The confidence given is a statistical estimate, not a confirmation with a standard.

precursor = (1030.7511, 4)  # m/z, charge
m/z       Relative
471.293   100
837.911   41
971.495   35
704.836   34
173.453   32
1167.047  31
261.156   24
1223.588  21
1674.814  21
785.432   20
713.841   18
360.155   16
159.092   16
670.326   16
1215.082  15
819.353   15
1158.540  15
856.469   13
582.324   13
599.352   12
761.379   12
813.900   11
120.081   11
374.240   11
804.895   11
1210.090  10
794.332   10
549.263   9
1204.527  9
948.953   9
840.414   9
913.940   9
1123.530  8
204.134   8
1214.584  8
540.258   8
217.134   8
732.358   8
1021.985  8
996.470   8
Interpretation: GTWHHLTYTIESISAESFTNGIPFDGSSIDAWQPINK
Conf.: very likely, 90%
PTMs: none | Error: +2.5 ppm | Backbone bonds with an ion: 16 of 36 | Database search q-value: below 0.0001 | Organism: Sulfurospirillum multivorans | Observed mass: 4118.975 Da
Marked peaks: 120.081 -> Imm-F, 159.092 -> Imm-W, 261.156 -> y2, 360.155 -> internal PFD, 374.240 -> y3, 471.293 -> y4, 540.258 -> b9-18^2, 549.263 -> b9^2, 582.324 -> y5-17, 599.352 -> y5, 670.326 -> b11^2, 704.836 -> b12-18^2, 713.841 -> b12^2, 732.358 -> b6, 761.379 -> b13-18^2, 785.432 -> y6, 804.895 -> b14-18^2, 813.900 -> b14^2, 837.911 -> y15^2, 840.414 -> b15-18^2, 856.469 -> y7, 913.940 -> b16^2, 971.495 -> y8, 996.470 -> b8, 1021.985 -> b18-18^2, 1158.540 -> b21-17^2, 1167.047 -> b21^2, 1214.584 -> b22-18^2, 1215.082 -> b22-17^2, 1223.588 -> b22^2, 1674.814 -> y15

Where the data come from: Species in the dataset: Sulfurospirillum multivorans and Sulfurospirillum cavolei NBRC 109482. Sample conditions: material: cells; extract: crude extract, short SDS gel cleanup. The enzyme used for digestion was trypsin. Instrument: Orbitrap Fusion (fragmentation by HCD).